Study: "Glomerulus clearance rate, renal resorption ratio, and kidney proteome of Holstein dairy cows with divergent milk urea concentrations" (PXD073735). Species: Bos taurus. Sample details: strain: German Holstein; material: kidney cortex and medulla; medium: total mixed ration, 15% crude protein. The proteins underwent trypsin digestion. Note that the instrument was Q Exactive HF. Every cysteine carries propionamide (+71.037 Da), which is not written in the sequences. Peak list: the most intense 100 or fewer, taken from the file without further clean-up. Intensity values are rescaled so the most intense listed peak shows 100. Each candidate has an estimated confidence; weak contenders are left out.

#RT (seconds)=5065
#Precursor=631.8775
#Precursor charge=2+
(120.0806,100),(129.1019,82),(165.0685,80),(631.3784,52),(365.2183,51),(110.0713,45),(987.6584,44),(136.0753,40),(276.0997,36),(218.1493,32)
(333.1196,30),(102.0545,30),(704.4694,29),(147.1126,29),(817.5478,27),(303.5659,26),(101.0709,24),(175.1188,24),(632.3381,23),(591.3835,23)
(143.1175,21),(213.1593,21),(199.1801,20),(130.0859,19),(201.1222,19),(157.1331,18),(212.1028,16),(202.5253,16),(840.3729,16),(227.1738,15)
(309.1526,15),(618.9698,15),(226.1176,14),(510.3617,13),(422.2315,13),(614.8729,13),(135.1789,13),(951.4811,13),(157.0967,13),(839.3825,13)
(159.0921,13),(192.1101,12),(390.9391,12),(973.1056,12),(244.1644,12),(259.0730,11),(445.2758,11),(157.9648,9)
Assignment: M[Oxidation]QGLLLLIFAK
Confidence: near certain, 99%
Error: -5.0 ppm | Backbone bonds with an ion: 8 of 10 | Species: Bos taurus | Precursor neutral mass: 1261.740 Da | Residues whose order the peaks leave open: M1-Q2
Interpreted peaks:
101.0709	imm Q
120.0806	imm F
129.1019	y(1)-H2O
130.0859	y(1)-NH3
147.1126	y(1)
201.1222	y(2)-NH3
212.1028	b(2)-CH4SO
218.1493	y(2)
259.0730	b(2)-NH3
276.0997	b(2)
333.1196	b(3)
365.2183	y(3)
591.3835	y(5)
704.4694	y(6)
817.5478	y(7)
987.6584	y(9)